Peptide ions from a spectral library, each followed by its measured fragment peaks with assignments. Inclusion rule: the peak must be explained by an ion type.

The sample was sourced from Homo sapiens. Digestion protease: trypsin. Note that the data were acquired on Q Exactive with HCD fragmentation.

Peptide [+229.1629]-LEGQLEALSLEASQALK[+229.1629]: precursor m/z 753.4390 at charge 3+
{173.129, 16} [int(LS-CO)]
{183.113, 5} [int(LS-H2O)]
{201.087, 7} [int(EA)]
{201.123, 14} [int(LS)]
{215.139, 7} [int(LE-CO)]
{216.098, 9} [int(SQ)]
{230.170, 45} [cleaved tag]
{243.134, 22} [int(LE)]
{287.135, 9} [int(ASQ)]
{314.171, 7} [int(LEA)]
{330.165, 5} [int(SLE)]
{343.254, 10} [b(1)+]
{376.276, 100} [y(1)+]
{472.298, 15} [b(2)+]
{489.360, 84} [y(2)+]
{529.317, 9} [b(3)+]
{560.397, 72} [y(3)+]
{596.344, 7} [y(15)+++]
{629.382, 7} [a(4)+]
{657.377, 83} [b(4)+]
{671.429, 12} [y(4)-NH3+]
{688.456, 17} [y(4)+]
{742.468, 5} [a(5)+]
{770.462, 56} [b(5)+]
{775.489, 34} [y(5)+]
{846.524, 26} [y(6)+]
{871.510, 6} [a(6)+]
{899.503, 71} [b(6)+]
{970.541, 86} [b(7)+]
{975.569, 17} [y(7)+]
{1055.627, 4} [a(8)+]
{1083.628, 25} [b(8)+]
{1088.653, 5} [y(8)+]
{1152.646, 34} [b(9)-H2O+]
{1170.660, 14} [b(9)+]
{1175.684, 6} [y(9)+]
{1412.777, 7} [b(11)+]
Chance of being right: 99%